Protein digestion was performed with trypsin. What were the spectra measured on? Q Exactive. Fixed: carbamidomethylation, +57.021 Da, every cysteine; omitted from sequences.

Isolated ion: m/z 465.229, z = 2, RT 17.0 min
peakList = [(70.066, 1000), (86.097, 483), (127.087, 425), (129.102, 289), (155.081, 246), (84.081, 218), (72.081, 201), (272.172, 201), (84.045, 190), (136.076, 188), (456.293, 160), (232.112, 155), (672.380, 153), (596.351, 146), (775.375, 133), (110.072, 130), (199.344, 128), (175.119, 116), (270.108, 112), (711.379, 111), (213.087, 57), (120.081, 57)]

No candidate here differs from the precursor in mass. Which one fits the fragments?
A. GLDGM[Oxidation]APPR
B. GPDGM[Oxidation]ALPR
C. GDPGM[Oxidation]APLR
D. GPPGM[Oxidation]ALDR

B

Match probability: 0.99
Peak labels: 175.119 = y1, 272.172 = y2, 456.293 = y4, 775.375 = y7, 155.081 = b2, 270.108 = b3, 596.351 = y6-CH4SO, 711.379 = y7-CH4SO, 127.087 = a2, 213.087 = internal PD, 70.066 = imm. P, 86.097 = imm. L/I